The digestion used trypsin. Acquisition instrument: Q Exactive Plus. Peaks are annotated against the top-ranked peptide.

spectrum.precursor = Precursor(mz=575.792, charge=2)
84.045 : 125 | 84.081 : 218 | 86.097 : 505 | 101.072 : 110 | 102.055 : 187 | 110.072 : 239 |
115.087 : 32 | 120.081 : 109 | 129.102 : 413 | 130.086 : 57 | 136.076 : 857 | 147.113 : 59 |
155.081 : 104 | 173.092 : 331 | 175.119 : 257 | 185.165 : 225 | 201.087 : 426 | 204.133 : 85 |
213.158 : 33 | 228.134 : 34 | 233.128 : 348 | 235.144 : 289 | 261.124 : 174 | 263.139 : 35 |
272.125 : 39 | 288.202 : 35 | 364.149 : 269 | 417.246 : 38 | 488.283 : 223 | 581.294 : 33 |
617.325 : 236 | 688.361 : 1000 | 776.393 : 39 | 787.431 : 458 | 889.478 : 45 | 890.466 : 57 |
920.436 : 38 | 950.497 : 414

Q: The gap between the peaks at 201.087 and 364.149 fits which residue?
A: That is a gap of 163.062, so it matches tyrosine (Y) (residue mass 163.063).

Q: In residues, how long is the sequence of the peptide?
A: 10 residues long.

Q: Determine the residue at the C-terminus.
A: Arginine (R)

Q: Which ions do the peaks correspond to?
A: 175.119 [y1] | 417.246 [y3] | 488.283 [y4] | 617.325 [y5] | 688.361 [y6] | 787.431 [y7] | 950.497 [y8] | 201.087 [b2] | 364.149 [b3] | 173.092 [a2] | 235.144 [internal YV-28] | 263.139 [internal YV] | 272.125 [internal AEA] | 84.045 [Imm-E-18] | 86.097 [Imm-L/I] | 102.055 [Imm-E] | 136.076 [Imm-Y]

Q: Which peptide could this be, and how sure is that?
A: AEYVAEALER
P(correct): 99%
Lower-ranked matches: nothing close

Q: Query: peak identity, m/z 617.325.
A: The peak at m/z 617.325 is the ion y5, which here means the last 5 residues (EALER), charge 1+.

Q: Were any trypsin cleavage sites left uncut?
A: No site was missed.